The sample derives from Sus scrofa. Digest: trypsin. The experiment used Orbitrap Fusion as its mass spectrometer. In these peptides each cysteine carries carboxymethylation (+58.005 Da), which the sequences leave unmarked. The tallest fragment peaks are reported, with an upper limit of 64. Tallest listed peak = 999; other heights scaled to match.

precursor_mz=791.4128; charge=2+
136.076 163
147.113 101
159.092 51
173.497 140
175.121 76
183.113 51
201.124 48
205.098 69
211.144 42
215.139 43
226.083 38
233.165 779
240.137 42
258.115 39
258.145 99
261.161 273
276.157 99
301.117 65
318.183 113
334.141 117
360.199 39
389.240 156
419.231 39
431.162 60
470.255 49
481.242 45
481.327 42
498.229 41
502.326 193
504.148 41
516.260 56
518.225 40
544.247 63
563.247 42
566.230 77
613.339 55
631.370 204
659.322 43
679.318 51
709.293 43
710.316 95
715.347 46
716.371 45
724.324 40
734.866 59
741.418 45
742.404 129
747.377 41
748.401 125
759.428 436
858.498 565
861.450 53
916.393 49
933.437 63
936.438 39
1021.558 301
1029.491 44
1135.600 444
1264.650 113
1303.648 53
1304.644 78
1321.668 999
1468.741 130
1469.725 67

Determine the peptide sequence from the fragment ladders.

The precursor appears at m/z 791.4128 with charge 2+; its neutral mass is 1580.811 Da.

y ladder as read from the C-terminus, with water plus a proton (19.018) as the base:
y1 147.113: +128.095 = K
y2 276.157: +129.044 = E
y3 389.240: +113.083 = L/I
y4 502.326: +113.086 = L/I
y5 631.370: +129.044 = E
y6 759.428: +128.058 = Q
y7 858.498: +99.070 = V
y8 1021.558: +163.060 = Y
y9 1135.600: +114.042 = N
y10 1264.650: +129.050 = E
y11 1321.668: +57.018 = G
y12 1468.741: +147.073 = F
Going from the last y ion to the whole peptide (MH+): 113.08 = L/I

b ladder as read from the N-terminus, with a proton (1.007) as the base:
b2 261.161: +260.154 = a gap that could be F + L/I
b3 318.183: +57.022 = G
b? 724.324: +406.141 = a stretch of undetermined residues

Match: IFGENYVQELLEK, calculated mass 1580.809 Da. Note that the steps do not separate L from I.

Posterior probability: 99%
What each peak is: 1321.67 [y11], 233.17 [a2], 858.50 [y7], 1135.60 [y9], 759.43 [y6], 1021.56 [y8], 261.16 [b2], 631.37 [y5], 502.33 [y4], 136.08 [imm. Y], 389.24 [y3], 1468.74 [y12], 742.40 [y6-NH3], 334.14 [FGE internal], 318.18 [b3], 1264.65 [y10], 147.11 [y1], 258.15 [y2-H2O], 276.16 [y2], 1304.64 [y11-NH3], 205.10 [FG internal], 301.12 [GEN internal], 544.25 [b5-NH3], 734.87 [y12 2+], 1303.65 [y11-H2O], 741.42 [y6-H2O], 724.32 [b6]